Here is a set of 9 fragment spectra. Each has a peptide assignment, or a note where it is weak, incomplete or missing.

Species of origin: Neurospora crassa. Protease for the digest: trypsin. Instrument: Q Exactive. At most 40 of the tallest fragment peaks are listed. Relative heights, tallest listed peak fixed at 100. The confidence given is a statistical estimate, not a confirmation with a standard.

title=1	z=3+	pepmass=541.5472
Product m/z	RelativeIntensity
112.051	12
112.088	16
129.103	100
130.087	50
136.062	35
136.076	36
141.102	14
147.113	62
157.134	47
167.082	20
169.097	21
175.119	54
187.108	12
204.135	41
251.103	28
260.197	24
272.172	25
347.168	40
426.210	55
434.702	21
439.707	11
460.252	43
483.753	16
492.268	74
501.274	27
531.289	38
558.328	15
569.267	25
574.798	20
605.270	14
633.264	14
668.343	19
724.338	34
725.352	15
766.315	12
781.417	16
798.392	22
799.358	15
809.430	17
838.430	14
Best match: DYS[+79.9663]REPS[+79.9663]PALGDR
Confidence: 90%
Competing matches: none found
Protein match: RRM domain-containing protein (NCU09901, Q7S0E6)
Stretches of unproven order: D1-P8, G11-D12
Identified fragments:
imm R-17: 112.088
imm Y: 136.076
y(1): 175.119
a(2): 251.103
y(3): 347.168
y(4): 460.252
y(5): 531.289
b(5)-98: 633.264

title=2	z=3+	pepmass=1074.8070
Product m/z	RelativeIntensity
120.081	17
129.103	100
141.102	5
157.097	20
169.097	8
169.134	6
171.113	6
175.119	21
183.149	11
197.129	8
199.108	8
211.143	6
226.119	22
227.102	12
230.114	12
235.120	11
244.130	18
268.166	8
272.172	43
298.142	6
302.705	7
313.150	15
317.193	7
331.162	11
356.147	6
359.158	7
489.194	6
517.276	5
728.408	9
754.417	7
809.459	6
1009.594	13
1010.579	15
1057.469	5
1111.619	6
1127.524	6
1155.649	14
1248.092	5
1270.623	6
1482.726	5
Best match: QTTM[+15.9949]M[+15.9949]S[+79.9663]NASDDTAIPEFDPNSTAGILVQR
Confidence: 20%
Competing matches: QTTM[+15.9949]M[+15.9949]SNAS[+79.9663]DDTAIPEFDPNSTAGILVQR, 20%; QTTM[+15.9949]M[+15.9949]SNASDDT[+79.9663]AIPEFDPNSTAGILVQR, 10%
Same sequence; the site is what is uncertain.
Identified fragments under the best match:
imm F: 120.081
y(1): 175.119
b(2): 230.114
b(3)-18: 313.150
b(3): 331.162
y(11): 1155.649

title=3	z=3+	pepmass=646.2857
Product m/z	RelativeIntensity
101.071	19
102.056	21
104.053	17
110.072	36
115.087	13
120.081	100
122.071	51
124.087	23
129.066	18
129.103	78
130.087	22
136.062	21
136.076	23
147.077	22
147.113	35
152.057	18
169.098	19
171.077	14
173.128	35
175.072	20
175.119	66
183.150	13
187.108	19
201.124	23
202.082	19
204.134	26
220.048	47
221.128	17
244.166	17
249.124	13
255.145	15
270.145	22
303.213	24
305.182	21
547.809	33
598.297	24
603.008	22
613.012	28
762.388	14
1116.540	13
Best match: SSLSSNFSNGSFS[+79.9663]HLTGK
Confidence: 45%
Competing matches: SSLSSNFSNGS[+79.9663]FSHLTGK, 25%; SSLSSNFS[+79.9663]NGSFSHLTGK, 10%
Same sequence; the site is what is uncertain.
Protein match: Arrestin domain-containing protein (NCU05721, Q7SB91)
Identified fragments under the best match:
imm H: 110.072
imm F: 120.081
y(1)-18: 129.103
y(1)-17: 130.087
a(2): 147.077
y(1): 147.113
b(2): 175.072
y(2)-17: 187.108
y(4)-17^2+: 201.124
y(2): 204.134
b(3)-18: 270.145
y(3): 305.182
y(11)-98: 1116.540

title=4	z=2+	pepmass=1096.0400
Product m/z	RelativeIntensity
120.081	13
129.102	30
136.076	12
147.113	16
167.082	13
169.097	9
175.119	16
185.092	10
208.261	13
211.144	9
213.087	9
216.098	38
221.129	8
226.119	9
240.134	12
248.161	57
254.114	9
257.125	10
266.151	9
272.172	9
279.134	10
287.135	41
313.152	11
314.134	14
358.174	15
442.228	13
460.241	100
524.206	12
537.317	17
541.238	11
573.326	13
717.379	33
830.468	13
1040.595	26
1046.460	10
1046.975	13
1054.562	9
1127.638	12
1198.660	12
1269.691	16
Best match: TNAANS[+79.9663]PSVAASPLLGSLPDTK
Confidence: 90%
Competing matches: TNAANSPS[+79.9663]VAASPLLGSLPDTK, 10%
Same sequence; the site is what is uncertain.
Protein match: Chromatin modification-related protein (NCU03461, Q7RWJ4)
Stretches of unproven order: T1-N2, N5-A10, P13-L14, G16-S17, P19-D20
Identified fragments under the best match:
y(1)-18: 129.102
y(1): 147.113
internal-PS-18: 167.082
internal-PS: 185.092
internal-PL: 211.144
internal-PD: 213.087
b(2): 216.098
y(2): 248.161
internal-NAA: 257.125
b(3): 287.135
internal-PDT: 314.134
b(4): 358.174
y(4)-18: 442.228
y(4): 460.241
b(6)-98: 541.238
y(5): 573.326
y(7): 717.379
y(8): 830.468
y(10): 1040.595
y(11): 1127.638
y(12): 1198.660

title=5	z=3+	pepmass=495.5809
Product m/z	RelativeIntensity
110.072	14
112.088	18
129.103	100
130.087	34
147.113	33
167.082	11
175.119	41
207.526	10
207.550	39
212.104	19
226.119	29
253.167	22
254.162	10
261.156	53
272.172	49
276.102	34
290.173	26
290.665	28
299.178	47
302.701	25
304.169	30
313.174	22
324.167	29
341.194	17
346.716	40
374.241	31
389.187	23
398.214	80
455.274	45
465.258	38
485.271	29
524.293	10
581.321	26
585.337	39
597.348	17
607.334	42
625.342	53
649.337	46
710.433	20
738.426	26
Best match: IRANS[+79.9663]TIM[+15.9949]QLNK
Confidence: 70%
Competing matches: IRANST[+79.9663]IM[+15.9949]QLNK, 30%
Same sequence; the site is what is uncertain.
Protein match: Pyruvate carboxylase (suc, Q7SHV6)
Identified fragments under the best match:
imm R-17: 112.088
y(1)-18: 129.103
y(1)-17: 130.087
y(1): 147.113
b(2)-17: 253.167
y(2): 261.156
b(6)-98^2+: 313.174
y(3): 374.241
internal-IM[+15.9949]Q: 389.187
b(4): 455.274
y(4)-17: 485.271
b(5)-98: 524.293
y(5)-64: 585.337
b(6)-98: 625.342
y(5): 649.337
b(7)-98: 738.426

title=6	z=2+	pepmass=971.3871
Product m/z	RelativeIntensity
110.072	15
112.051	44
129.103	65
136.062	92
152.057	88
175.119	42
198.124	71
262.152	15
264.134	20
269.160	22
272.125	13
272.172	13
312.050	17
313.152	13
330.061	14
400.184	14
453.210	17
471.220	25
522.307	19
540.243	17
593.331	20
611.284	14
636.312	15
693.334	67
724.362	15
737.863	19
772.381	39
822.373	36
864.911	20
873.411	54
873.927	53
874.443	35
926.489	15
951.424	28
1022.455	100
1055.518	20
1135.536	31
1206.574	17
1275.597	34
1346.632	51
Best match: S[+79.9663]DSKAS[+79.9663]AIAEEGPNYSR
Confidence: 70%
Competing matches: SDS[+79.9663]KAS[+79.9663]AIAEEGPNYSR, 25%
Same sequence; the site is what is uncertain.
Protein match: AB hydrolase-1 domain-containing protein (NCU11287, A7UWH6)
Identified fragments under the best match:
y(1): 175.119
y(2): 262.152
b(4)-98: 400.184
b(5)-98: 471.220
y(5): 636.312
y(6): 693.334
y(14)-98^2+: 737.863
y(7): 822.373
y(8): 951.424
y(9): 1022.455
y(10): 1135.536
y(11): 1206.574
y(12)-98: 1275.597
y(13)-98: 1346.632

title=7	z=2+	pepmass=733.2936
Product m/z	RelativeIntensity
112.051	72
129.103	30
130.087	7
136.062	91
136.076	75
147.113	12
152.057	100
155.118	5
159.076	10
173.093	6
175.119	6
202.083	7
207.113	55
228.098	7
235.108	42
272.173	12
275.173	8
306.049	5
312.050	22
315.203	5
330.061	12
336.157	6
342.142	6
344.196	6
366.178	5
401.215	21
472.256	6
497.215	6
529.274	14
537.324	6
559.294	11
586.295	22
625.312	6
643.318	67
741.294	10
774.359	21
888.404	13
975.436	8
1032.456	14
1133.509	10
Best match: YATGSNMGGGAGS[+79.9663]GAK
Confidence: 99%
Competing matches: none found
Protein match: GTPase Ras2p (NCU06111, Q7S5H7)
Stretches of unproven order: Y1-A2, G4-M7, G8-S13, G14-A15
Identified fragments:
y(1)-18: 129.103
y(1)-17: 130.087
imm Y: 136.076
y(1): 147.113
internal-TG: 159.076
internal-AT: 173.093
internal-SN: 202.083
a(2): 207.113
b(2): 235.108
y(3): 275.173
b(3): 336.157
y(4)-98: 344.196
y(5)-98: 401.215
y(6)-98: 472.256
y(7)-98: 529.274
y(8)-98: 586.295
y(9)-98: 643.318
y(9): 741.294
y(10)-98: 774.359
y(11)-98: 888.404
y(12)-98: 975.436
y(13)-98: 1032.456
y(14)-98: 1133.509

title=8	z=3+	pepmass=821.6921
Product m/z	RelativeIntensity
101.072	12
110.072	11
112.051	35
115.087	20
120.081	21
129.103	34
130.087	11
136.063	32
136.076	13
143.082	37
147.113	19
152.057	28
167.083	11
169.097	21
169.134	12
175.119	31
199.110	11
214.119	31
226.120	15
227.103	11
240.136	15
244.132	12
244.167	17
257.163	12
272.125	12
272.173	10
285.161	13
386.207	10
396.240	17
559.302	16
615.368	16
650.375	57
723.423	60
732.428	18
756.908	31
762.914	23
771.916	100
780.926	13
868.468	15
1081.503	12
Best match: AAAAEAATAAITSDS[+79.9663]PEGHEEQQK
Confidence: 45%
Competing matches: AAAAEAATAAITS[+79.9663]DSPEGHEEQQK, 10%
Same sequence; the site is what is uncertain.
Identified fragments under the best match:
imm Q: 101.072
imm H: 110.072
a(2): 115.087
y(1)-18: 129.103
y(1)-17: 130.087
b(2): 143.082
y(1): 147.113
b(3): 214.119
y(2)-18: 257.163
b(4): 285.161
y(3)-17: 386.207
y(9): 1081.503

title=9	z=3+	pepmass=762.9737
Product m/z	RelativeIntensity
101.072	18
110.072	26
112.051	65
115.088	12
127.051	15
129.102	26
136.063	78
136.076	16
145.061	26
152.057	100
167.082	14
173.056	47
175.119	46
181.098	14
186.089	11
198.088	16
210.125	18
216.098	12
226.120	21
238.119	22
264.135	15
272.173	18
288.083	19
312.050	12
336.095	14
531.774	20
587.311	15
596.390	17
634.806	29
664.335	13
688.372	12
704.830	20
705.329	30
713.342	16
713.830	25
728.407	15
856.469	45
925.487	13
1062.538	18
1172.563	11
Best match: DGDGDSSAYMQHS[+79.9663]PATLNNAR
Confidence: 90%
Competing matches: none found
Protein match: Nuclear rim protein 1 (NCU04386, Q7RZ86)
Stretches of unproven order: D1-G2, G4-S13, P14-A15, T16-A20
Identified fragments:
imm Q: 101.072
imm H: 110.072
imm Y: 136.076
a(2): 145.061
b(2): 173.056
y(1): 175.119
b(3): 288.083
internal-S[+79.9663]PA: 336.095
y(10)-98^2+: 531.774
y(6): 688.372
y(8): 856.469
y(9)-98: 925.487
y(10)-98: 1062.538